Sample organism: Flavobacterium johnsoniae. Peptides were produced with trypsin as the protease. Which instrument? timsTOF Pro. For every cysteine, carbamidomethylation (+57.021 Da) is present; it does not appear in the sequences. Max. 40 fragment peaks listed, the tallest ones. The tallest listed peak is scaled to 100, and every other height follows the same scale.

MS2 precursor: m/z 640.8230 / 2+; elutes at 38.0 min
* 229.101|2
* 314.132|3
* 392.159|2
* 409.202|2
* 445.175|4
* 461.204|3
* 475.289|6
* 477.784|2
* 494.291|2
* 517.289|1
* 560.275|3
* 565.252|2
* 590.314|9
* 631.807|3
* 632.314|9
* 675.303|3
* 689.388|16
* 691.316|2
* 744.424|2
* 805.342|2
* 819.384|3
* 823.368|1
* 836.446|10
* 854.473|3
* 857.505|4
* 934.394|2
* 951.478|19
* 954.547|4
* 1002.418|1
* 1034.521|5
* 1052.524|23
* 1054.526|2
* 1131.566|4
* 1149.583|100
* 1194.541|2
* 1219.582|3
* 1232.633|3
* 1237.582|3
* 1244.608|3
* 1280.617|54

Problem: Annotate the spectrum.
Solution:
- 475.289: y4+
- 590.314: y5+ +D
- 689.388: y6+ +V
- 836.446: y7+ +F
- 951.478: y8+ +D
- 1052.524: y9+ +T
- 1149.583: y10+ +P
- 229.101: b2+ +MP
- 445.175: b4+ +TD
- 691.316: b6+ +FV
- 934.394: b8+ +DQ
- 1034.521: y9-H2O+
- 1131.566: y10-H2O+
- 631.807: prec-H2O++
- 1280.617: prec+
- 314.132: internal PTD
- 461.204: internal PTDF
- 560.275: internal PTDFV
- 675.303: internal PTDFVD

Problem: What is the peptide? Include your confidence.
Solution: MPTDFVDQLSK (fairly confident)

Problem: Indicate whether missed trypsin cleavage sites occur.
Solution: It has none.